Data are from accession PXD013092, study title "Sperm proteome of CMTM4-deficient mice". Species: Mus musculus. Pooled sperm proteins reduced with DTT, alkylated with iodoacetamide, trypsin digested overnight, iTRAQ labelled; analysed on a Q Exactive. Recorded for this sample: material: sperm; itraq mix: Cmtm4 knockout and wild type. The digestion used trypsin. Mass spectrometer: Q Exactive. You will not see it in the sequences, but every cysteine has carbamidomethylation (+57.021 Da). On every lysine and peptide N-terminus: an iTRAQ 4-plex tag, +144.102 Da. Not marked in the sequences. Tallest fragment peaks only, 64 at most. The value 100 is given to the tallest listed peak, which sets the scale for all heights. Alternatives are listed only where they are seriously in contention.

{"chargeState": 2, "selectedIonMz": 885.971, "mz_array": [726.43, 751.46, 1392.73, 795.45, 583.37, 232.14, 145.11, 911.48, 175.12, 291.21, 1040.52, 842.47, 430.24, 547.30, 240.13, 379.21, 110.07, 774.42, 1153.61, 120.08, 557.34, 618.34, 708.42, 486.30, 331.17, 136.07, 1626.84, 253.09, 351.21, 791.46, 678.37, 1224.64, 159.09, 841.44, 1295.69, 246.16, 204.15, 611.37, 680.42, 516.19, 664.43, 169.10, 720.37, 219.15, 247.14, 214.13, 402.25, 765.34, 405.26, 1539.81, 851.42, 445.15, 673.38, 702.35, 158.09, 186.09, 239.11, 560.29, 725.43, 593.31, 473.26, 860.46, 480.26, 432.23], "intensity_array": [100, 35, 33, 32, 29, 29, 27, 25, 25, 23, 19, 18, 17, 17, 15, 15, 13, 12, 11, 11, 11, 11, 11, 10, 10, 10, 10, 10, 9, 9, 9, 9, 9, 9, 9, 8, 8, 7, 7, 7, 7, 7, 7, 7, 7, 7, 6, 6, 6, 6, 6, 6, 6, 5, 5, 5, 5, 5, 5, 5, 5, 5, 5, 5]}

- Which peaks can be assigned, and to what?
  110.07 is imm H | 120.08 is imm F | 145.11 is cleaved tag | 158.09 is y(1)-NH3 | 159.09 is imm W | 175.12 is y(1) | 204.15 is a(1) | 232.14 is b(1) | 240.13 is internal PAA | 246.16 is y(2) | 351.21 is a(2) | 379.21 is b(2) | 432.23 is y(3) | 480.26 is internal HTIQ | 547.30 is b(4) | 560.29 is y(4) | 618.34 is b(5) | 673.38 is y(5) | 774.42 is y(6) | 860.46 is b(7) | 911.48 is y(7) | 1040.52 is y(8) | 1153.61 is y(9) | 1224.64 is y(10) | 1295.69 is y(11) | 1392.73 is y(12) | 1539.81 is y(13)

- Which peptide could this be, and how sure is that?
  SFPAAIEHTIQWAR, probability 99%